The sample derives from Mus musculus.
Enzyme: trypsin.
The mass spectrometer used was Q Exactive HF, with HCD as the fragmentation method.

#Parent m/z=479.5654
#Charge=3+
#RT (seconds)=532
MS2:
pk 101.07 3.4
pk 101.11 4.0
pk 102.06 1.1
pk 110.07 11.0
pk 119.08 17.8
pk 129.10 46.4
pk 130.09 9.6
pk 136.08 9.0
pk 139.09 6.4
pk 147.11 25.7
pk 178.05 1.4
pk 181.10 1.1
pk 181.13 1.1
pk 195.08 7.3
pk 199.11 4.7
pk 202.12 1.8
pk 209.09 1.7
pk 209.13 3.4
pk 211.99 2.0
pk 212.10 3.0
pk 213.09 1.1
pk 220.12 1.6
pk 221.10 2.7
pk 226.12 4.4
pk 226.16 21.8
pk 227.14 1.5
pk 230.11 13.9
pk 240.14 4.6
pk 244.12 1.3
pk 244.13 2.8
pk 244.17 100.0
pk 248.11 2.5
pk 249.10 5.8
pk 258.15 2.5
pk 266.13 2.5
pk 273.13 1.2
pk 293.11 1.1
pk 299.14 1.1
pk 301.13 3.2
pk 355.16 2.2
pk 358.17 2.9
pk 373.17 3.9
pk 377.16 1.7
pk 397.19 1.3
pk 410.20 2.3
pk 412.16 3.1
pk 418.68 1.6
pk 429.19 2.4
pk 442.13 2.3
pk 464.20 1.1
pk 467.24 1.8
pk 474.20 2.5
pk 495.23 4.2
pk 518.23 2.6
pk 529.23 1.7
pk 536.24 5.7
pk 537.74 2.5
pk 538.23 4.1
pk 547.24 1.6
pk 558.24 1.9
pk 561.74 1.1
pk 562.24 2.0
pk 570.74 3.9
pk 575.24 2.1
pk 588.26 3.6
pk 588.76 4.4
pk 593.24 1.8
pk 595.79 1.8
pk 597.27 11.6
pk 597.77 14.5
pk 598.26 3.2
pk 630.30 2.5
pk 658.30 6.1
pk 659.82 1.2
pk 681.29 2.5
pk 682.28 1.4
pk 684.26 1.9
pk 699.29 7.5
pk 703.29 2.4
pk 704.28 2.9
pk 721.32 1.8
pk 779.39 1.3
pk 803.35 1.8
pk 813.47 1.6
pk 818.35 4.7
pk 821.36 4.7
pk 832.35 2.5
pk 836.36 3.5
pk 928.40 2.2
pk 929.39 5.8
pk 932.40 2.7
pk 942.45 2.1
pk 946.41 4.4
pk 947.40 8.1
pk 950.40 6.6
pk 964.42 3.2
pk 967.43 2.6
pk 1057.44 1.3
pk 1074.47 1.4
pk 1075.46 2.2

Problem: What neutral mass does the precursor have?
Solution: Taking the proton mass 1.00728 off the m/z and then multiplying by 3 gives 1435.674 Da.

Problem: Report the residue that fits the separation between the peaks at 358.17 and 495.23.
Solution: The gap amounts to 137.06; the matching residue is histidine (H) at residue mass 137.06.

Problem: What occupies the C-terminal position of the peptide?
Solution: K (lysine).

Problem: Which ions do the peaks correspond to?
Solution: y1+ (147.11), y2+ (244.17), y6+ (779.39), y7+ (942.45), b2+ (230.11), b3+ (358.17), b4+ (495.23), b5+ (658.30), b6+ (821.36), b7+ (950.40), b9++ (597.27), y1-H2O+ (129.10), y1-NH3+ (130.09), y2-H2O+ (226.16), y2-NH3+ (227.14), b2-H2O+ (212.10), b2-NH3+ (213.09), b6-H2O+ (803.35), b7-H2O+ (932.40), b9-H2O++ (588.26), b9-NH3++ (588.76), a2+ (202.12), a4+ (467.24), a5+ (630.30), internal EK-H2O (240.14), internal EK (258.15), internal QH (266.13), internal HY-CO (273.13), internal YE (293.11), internal HY (301.13), internal EKD-H2O (355.16), internal EKD (373.17), internal QHY (429.19), internal YEKD (536.24), imm(Q) (101.07), imm(K) (101.11), imm(E) (102.06), imm(H) (110.07), imm(Y) (136.08), b9++ iso1 (597.77)

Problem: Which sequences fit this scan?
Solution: TQQHYYEKDPK
Probability: 0.99

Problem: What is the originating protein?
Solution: Glycogen phosphorylase, muscle form (Pygm, Q9WUB3), residues 71 to 81; number of other genes with the same peptide: 1.

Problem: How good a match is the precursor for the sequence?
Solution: Calc. m/z 479.5650, error +0.8 ppm.

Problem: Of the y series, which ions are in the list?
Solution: y1, y2, y6 and y7.

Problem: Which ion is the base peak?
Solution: The ion at m/z 244.17 is y2+, corresponding to the last 2 residues (PK), charge 1+.